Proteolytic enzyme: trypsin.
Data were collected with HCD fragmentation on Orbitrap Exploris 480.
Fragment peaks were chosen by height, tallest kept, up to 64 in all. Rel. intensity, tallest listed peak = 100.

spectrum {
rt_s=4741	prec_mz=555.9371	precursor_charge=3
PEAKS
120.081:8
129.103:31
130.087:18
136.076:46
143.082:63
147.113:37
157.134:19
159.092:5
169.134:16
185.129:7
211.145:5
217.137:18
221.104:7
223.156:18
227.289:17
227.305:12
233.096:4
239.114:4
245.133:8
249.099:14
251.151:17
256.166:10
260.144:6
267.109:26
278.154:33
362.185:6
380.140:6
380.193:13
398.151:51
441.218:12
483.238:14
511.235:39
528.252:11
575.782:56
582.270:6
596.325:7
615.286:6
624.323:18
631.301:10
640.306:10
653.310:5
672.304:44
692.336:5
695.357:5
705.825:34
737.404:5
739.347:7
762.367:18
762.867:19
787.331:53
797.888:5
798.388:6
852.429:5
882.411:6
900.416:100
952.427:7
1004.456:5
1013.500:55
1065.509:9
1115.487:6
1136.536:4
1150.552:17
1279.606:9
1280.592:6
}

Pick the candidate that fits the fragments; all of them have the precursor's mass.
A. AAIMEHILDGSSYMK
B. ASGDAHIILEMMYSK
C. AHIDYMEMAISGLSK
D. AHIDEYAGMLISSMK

(A)

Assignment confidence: near certain
Fragment assignments:
y1 +K 147.113
y2 +M 278.154
y3 +Y 441.218
y4 +S 528.252
y5 +S 615.286
y6 +G 672.304
y7 +D 787.331
y8 +L 900.416
y9 +I 1013.500
y10 +H 1150.552
y10++ 575.782
y11 +E 1279.606
y11++ 640.306
y12++ +M 705.825
y13++ +I 762.367
y14++ +A 797.888
b2 +AA 143.082
b3 +I 256.166
b6 +MEH 653.310
y1-H2O 129.103
y1-NH3 130.087
y2-H2O 260.144
y8-H2O 882.411
y11-H2O++ 631.301
internal-AI-CO 157.134
internal-AI 185.129
internal-IM-CO 217.137
internal-HI-CO 223.156
internal-EH-CO 239.114
internal-IM 245.133
internal-EH-H2O 249.099
internal-HI 251.151
internal-EH 267.109
internal-EHI-H2O 362.185
internal-MEH-H2O 380.140
internal-EHI 380.193
internal-MEH 398.151
internal-IMEH 511.235
imm(Y) 136.076
y13++ M+1 762.867
y14++ M+1 798.388